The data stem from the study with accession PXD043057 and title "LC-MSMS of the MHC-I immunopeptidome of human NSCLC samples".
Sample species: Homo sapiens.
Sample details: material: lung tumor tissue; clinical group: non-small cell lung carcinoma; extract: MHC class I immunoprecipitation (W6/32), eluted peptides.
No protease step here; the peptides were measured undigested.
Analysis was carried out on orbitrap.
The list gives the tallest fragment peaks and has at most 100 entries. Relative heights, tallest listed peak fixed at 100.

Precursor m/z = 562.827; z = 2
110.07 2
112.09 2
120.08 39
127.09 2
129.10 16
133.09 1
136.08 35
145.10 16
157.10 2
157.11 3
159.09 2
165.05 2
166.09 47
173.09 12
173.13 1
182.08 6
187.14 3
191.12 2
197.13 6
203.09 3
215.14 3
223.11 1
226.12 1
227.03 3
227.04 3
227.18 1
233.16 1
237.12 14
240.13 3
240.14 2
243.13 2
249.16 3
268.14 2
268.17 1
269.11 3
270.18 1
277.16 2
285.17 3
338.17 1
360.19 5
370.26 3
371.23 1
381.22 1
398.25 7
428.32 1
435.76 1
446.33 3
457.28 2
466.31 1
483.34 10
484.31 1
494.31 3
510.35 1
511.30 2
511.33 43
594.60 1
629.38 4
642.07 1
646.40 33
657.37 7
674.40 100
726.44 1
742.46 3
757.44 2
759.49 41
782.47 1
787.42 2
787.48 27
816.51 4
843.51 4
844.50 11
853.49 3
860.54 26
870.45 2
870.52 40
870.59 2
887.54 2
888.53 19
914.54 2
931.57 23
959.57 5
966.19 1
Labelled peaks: 166.09 y1 +F | 237.12 y2 +A | 338.17 y3 +T | 285.17 b2 +RQ | 398.25 b3 +L | 511.33 b4 +L | 674.40 b5 +Y | 787.48 b6 +I | 888.53 b7 +T | 959.57 b8 +A | 268.14 b2-NH3 | 381.22 b3-NH3 | 494.31 b4-NH3 | 657.37 b5-NH3 | 870.52 b7-H2O | 435.76 b7-H2O^2+ | 370.26 a3 | 483.34 a4 | 646.40 a5 | 759.49 a6 | 860.54 a7 | 931.57 a8 | 145.10 int. TA-CO | 173.09 int. TA | 187.14 int. IT-CO | 197.13 int. IT-H2O | 215.14 int. IT | 227.18 int. LL | 249.16 int. LY-CO | 277.16 int. LY | 112.09 immonium R-NH3 | 120.08 immonium F | 136.08 immonium Y
Peptide: RQLLYITAF
Probability: 99%
Could also be: none
Elemental formula: C54H85N13O13
Theoretical neutral mass: 1123.6390 Da
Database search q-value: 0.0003
Observed mass: 1123.639 Da
Order not shown by the fragments: R1-Q2